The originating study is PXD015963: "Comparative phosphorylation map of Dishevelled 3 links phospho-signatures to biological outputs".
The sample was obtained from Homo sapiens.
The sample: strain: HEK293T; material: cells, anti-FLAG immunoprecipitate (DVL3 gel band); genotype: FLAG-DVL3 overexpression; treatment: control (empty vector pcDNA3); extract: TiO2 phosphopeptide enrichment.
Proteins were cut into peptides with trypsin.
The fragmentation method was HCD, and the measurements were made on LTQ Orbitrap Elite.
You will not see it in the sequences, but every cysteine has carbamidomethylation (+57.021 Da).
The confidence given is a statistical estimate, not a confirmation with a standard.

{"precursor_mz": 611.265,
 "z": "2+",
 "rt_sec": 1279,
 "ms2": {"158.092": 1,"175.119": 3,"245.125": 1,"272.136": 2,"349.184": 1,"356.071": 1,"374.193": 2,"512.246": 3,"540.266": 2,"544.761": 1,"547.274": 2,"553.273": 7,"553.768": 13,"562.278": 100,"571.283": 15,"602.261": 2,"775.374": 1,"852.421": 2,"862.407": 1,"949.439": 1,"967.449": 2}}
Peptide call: RDS[Phospho]LGTYSSR
Posterior probability: 65%
Also possible: RDSLGT[Phospho]YSSR (confidence 35%)
Too few site-determining ions to place the modification firmly.
Neutral mass: 1220.515 Da
Fragment assignments under the best match: 158.092 -> y1-NH3, 175.119 -> y1, 245.125 -> y2-NH3, 272.136 -> b2, 349.184 -> y3, 512.246 -> y4, 562.278 -> precursor-H3PO4++, 602.261 -> precursor-H2O++, 775.374 -> b7-H3PO4, 852.421 -> y8-H3PO4, 862.407 -> b8-H3PO4, 949.439 -> b9-H3PO4, 967.449 -> y9-H3PO4